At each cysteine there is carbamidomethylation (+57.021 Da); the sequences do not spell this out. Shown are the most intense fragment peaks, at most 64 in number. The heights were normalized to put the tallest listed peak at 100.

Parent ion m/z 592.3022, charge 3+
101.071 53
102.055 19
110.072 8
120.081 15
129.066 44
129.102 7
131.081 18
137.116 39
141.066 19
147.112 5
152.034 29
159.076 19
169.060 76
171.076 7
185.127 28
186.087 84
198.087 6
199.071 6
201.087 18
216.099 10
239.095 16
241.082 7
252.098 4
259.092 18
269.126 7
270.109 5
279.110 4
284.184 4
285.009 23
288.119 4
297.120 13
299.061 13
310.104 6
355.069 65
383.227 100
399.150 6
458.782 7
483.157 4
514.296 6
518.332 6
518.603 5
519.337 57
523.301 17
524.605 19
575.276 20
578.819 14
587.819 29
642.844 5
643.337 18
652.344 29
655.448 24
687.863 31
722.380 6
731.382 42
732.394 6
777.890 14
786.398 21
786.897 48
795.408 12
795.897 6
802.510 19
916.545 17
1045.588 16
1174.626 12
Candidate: GQQSAEEENFK(+8)K(+8)PTR(+10)
How sure: 99%
PTMs: a heavy SILAC label on K11, a heavy SILAC label on K12 and a heavy SILAC label on R15
Chemical formula: C55[13C]18H117N15[15N]8O27
Calculated monoisotopic mass: 1773.8856 Da
Backbone bonds with an ion: 12 of 14
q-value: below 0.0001
Source protein: Mortality factor 4-like protein 2 (MORF4L2, Q15014)
Location: 12-26
Measured neutral mass: 1773.885 Da
Assignments: 185.127 is y1, 383.227 is y3, 519.337 is y4, 655.448 is y5, 802.510 is y6, 916.545 is y7, 458.782 is y7++, 1045.588 is y8, 523.301 is y8++, 1174.626 is y9, 587.819 is y9++, 652.344 is y10++, 687.863 is y11++, 731.382 is y12++, 795.408 is y13++, 186.087 is b2, 795.897 is b14++, 514.296 is y8-H2O++, 578.819 is y9-H2O++, 643.337 is y10-H2O++, 722.380 is y12-H2O++, 786.398 is y13-H2O++, 169.060 is b2-NH3, 297.120 is b3-NH3, 786.897 is b14-H2O++, 131.081 is internal SA-CO, 141.066 is internal SA-H2O, 159.076 is internal SA, 198.087 is internal QS-H2O, 201.087 is internal AE, 216.099 is internal QS, 241.082 is internal EE-H2O, 259.092 is internal EE, 270.109 is internal SAE-H2O, 284.184 is internal FK(+8), 288.119 is internal SAE, 101.071 is imm(Q), 102.055 is imm(E), 120.081 is imm(F)

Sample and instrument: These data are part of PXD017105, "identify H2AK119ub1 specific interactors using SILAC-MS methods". Species: Homo sapiens. Recorded for this sample: strain: HEK293T; material: nuclear extract pull-down; extract: mononucleosome pull-down, in-gel digest; bait: H2AK119ub1 mononucleosome and unmodified H2A mononucleosome mixed. Proteolysis: trypsin. The instrument in this experiment was Q Exactive; ions were fragmented by HCD.